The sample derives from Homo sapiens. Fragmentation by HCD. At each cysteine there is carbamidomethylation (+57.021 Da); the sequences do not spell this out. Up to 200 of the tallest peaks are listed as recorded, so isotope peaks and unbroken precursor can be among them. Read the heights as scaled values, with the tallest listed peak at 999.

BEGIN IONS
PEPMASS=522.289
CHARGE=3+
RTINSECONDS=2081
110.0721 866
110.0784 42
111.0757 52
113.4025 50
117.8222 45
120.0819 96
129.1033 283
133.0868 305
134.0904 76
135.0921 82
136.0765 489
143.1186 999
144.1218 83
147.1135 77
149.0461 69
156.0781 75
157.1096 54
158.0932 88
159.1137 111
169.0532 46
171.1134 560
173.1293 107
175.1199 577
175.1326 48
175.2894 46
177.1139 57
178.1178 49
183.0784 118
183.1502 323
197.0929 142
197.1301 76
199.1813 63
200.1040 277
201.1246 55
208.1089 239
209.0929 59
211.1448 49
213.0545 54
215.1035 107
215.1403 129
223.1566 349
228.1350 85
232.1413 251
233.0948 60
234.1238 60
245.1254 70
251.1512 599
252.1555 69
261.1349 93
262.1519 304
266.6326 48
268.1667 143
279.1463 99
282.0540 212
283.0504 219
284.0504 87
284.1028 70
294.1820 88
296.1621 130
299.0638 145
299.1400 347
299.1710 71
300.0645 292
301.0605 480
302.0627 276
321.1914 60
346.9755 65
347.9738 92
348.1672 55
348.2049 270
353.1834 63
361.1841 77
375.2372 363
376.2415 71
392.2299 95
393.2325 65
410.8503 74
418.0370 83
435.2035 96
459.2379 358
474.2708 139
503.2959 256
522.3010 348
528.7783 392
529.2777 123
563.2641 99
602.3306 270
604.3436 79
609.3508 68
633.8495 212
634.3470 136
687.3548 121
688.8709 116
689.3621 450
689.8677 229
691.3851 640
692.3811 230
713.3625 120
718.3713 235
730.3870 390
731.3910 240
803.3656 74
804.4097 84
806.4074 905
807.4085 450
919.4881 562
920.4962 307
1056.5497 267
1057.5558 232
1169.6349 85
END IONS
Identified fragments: [(110.0721, "imm H"), (111.0757, "imm H iso1"), (143.1186, "a2"), (144.1218, "a2 iso1"), (157.1096, "y1-H2O"), (158.0932, "y1-NH3"), (171.1134, "b2"), (173.1293, "int(LS-CO)"), (175.1199, "y1"), (183.1502, "int(PI-CO)"), (200.1040, "int(AQ)"), (201.1246, "int(LS)"), (211.1448, "int(PI)"), (223.1566, "int(IH-CO)"), (245.1254, "y2-NH3"), (251.1512, "int(IH)"), (252.1555, "int(IH) iso1"), (262.1519, "y2"), (299.1710, "b3"), (348.2049, "int(PIH)"), (375.2372, "y3"), (376.2415, "y3 iso1"), (503.2959, "y4"), (528.7783, "y9²⁺"), (529.2777, "y9²⁺ iso1"), (604.3436, "y5"), (633.8495, "y11²⁺"), (634.3470, "y11²⁺ iso1"), (687.3548, "b13-NH3²⁺"), (688.8709, "y12-H2O²⁺"), (689.3621, "y12-NH3²⁺"), (689.8677, "y12-NH3²⁺ iso1"), (691.3851, "y6"), (806.4074, "y7"), (807.4085, "y7 iso1"), (919.4881, "y8"), (920.4962, "y8 iso1"), (1056.5497, "y9"), (1057.5558, "y9 iso1"), (1169.6349, "y10")]
Interpretation: VAQPIHLDSTQLSR (prob. 99%)
Molecular formula: C67H113N21O22
Calculated monoisotopic mass: 1563.8369 Da
Source protein: Kinetochore protein Spc24 (SPC24, Q8NBT2)